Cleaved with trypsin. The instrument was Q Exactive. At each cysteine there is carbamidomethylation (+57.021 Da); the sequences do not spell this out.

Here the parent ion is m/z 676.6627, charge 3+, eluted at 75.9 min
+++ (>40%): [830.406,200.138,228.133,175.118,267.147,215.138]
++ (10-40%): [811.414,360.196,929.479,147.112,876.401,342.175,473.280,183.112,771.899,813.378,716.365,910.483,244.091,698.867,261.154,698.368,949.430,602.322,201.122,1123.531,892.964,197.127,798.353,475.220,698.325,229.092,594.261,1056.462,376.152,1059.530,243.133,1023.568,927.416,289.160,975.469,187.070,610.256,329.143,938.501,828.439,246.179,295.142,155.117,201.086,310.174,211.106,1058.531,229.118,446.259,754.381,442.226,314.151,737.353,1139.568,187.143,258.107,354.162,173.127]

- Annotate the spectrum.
  175.12 -> y1 | 200.14 -> a2 | 211.11 -> b2-17 | 228.13 -> b2 | 244.09 -> internal DAG | 258.11 -> internal ADA | 289.16 -> y2 | 342.18 -> b3 | 360.20 -> y3 | 473.28 -> y4 | 602.32 -> y5 | 716.37 -> y6 | 813.38 -> y7-17 | 830.41 -> y7 | 929.48 -> y8 | 949.43 -> y18-17(2+)

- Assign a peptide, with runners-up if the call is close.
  {"INNLSADAGNEVNNELANR": "99%"}

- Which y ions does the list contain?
  y1, y2, y3, y4, y5, y6, y7 and y8.